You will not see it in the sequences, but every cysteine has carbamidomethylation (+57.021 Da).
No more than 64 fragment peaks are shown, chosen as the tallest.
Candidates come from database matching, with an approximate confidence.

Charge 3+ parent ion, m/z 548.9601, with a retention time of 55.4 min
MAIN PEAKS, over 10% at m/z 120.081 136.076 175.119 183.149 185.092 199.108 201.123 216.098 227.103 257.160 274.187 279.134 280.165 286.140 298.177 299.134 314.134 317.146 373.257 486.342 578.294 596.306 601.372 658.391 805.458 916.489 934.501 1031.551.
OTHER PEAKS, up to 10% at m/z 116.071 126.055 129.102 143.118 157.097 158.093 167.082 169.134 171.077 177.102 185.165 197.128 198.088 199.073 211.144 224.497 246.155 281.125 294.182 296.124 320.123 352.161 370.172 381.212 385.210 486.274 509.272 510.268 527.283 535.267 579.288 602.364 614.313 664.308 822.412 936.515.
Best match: QSTPISPEFGDLVVR (near certain, 99%)
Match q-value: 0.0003; Source protein: Aspartate-semialdehyde dehydrogenase (SMACR_01246, A0A8S8ZET6); Species: Sordaria macrospora; Precursor neutral mass: 1643.858 Da; Order taken from the database: Q1-S2, P4-I5
Ions assigned: Imm-F = 120.08, int. SP-28 = 157.10, y1-17 = 158.09, int. SP-18 = 167.08, y1 = 175.12, int. PI-28 = 183.15, int. SP = 185.09, b2-18 = 198.09, b2-17 = 199.07, int. TP = 199.11, int. IS = 201.12, int. PI = 211.14, b2 = 216.10, int. PE = 227.10, y2-17 = 257.16, y2 = 274.19, int. PIS-18 = 280.17, int. STP = 286.14, int. SPE-18 = 296.12, int. PIS = 298.18, b3-18 = 299.13, int. SPE = 314.13, b3 = 317.15, int. FGD = 320.12, y3 = 373.26, int. GDLV = 385.21, y4 = 486.34, b5-18 = 509.27, b5 = 527.28, b6-18 = 596.31, y5 = 601.37, b6 = 614.31, y6 = 658.39, y7 = 805.46, y8-18 = 916.49, y8 = 934.50, y9 = 1031.55

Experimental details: Derived from Sordaria macrospora. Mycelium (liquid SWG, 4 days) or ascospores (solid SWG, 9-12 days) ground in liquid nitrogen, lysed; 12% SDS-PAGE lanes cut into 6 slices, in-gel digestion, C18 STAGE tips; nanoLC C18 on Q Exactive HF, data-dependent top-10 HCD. Sample details: genotype: wild type; medium: SWG medium. The protein sample was treated with trypsin for digestion. Which instrument and fragmentation? Q Exactive HF and HCD.